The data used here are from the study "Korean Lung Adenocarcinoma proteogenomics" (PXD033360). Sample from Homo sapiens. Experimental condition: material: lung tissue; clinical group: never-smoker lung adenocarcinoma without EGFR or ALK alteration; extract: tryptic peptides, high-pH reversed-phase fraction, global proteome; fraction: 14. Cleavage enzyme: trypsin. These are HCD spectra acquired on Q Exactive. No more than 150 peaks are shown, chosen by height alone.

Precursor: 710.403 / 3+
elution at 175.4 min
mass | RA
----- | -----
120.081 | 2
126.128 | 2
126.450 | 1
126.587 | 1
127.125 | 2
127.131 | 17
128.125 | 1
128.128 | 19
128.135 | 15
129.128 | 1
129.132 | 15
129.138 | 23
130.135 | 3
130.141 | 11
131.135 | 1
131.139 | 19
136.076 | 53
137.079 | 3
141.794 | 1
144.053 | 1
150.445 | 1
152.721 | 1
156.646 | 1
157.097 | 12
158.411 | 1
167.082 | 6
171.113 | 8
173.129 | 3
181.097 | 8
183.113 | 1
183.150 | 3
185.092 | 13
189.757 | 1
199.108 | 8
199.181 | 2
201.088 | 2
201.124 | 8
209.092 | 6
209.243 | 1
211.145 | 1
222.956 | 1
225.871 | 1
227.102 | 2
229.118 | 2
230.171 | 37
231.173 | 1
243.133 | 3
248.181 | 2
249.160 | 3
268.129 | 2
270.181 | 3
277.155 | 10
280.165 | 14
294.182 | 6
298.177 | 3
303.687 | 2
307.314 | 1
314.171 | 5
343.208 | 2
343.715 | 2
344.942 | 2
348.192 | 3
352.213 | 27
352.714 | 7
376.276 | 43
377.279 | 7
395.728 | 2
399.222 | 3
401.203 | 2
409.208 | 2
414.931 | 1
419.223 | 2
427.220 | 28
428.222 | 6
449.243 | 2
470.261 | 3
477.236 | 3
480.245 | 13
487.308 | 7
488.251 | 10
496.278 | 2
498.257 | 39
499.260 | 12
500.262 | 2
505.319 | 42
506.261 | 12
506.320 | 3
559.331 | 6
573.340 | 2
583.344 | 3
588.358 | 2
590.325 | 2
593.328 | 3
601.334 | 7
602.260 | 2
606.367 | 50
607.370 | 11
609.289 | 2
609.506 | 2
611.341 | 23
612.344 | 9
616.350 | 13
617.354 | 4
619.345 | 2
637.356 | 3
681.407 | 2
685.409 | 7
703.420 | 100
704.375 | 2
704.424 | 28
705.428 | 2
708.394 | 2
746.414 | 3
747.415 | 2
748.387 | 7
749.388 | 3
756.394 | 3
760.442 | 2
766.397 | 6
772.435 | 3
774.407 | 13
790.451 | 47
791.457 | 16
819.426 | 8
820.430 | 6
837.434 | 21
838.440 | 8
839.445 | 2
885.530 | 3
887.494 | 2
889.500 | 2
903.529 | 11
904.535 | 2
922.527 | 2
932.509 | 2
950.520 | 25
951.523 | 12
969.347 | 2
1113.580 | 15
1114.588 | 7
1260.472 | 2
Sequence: EPIPSLEAIYLLSPTEK[+229.1629]
Posterior probability: 95%
Not ruled out: n/a
PTMs: a TMT 6/10/11-plex tag on K17
Chemical formula: C96[13C]4H162N19[15N]O30
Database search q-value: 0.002
Protein: Syntaxin-binding protein 2 (STXBP2, Q15833)
Position in protein: 66-82
Protein's organism: Homo sapiens
Neutral mass: 2128.187 Da
Residues the ladder does not order: E1-P2, I3-L6
Marked peaks: y4 (703.420) | imm Y (136.076) | y3 (606.367) | y5 (790.451) | y1 (376.276) | y2 (505.319) | internal PSLEA (498.257) | cleaved tag (230.171) | y4 M+1 (704.424) | internal PSLE (427.220) | y4++ (352.213) | b9 (950.520) | internal PSLEAI (611.341) | reporter (129.138) | b8 (837.434) | reporter (131.139) | reporter (128.128) | reporter (127.131) | y5 M+1 (791.457) | b10 (1113.580) | reporter (128.135) | reporter (129.132) | internal IPS-H2O (280.165) | internal PS (185.092) | b9 M+1 (951.523) | internal PS-CO (157.097) | b5-H2O (506.261) | internal PSLEA M+1 (499.260) | reporter (130.141) | y3 M+1 (607.370) | y6 (903.529) | internal IY (277.155) | internal PSLEAI M+1 (612.344) | a2 (199.108) | b8 M+1 (838.440) | b8-H2O (819.426) | internal SL (201.124) | y1 M+1 (377.279) | y2-H2O (487.308) | y4-H2O (685.409) | b7-H2O (748.387) | y4++ M+1 (352.714) | b10 M+1 (1114.588) | internal PS-H2O (167.082) | b2-H2O (209.092) | internal PSLE M+1 (428.222) | b7 (766.397) | b8-H2O M+1 (820.430) | internal LEA (314.171) | internal AIY (348.192) | internal IY-CO (249.160) | internal LE (243.133) | b6 (637.356) | reporter (130.135) | y6-H2O (885.530) | imm Y M+1 (137.079) | internal SL-CO (173.129) | y5-H2O (772.435) | internal PI-CO (183.150) | y2 M+1 (506.320) | b7-H2O M+1 (749.388) | internal EAIY (477.236) | internal IPS (298.177) | internal LSPT (399.222) | b8 M+2 (839.445) | reporter (127.125) | y6 M+1 (904.535) | y4 M+2 (705.428) | reporter (126.128) | b9-H2O (932.509) | b6-H2O (619.345) | y3-H2O (588.358) | internal PSLEA M+2 (500.262) | a9 (922.527) | b2 (227.102) | internal SLEA (401.203) | internal EA (201.088) | y4-H2O++ (343.208) | y3++ (303.687) | y5++ (395.728) | internal PI (211.145) | internal SL-H2O (183.113) | cleaved tag M+1 (231.173) | reporter (128.125) | reporter (129.128) | reporter (131.135)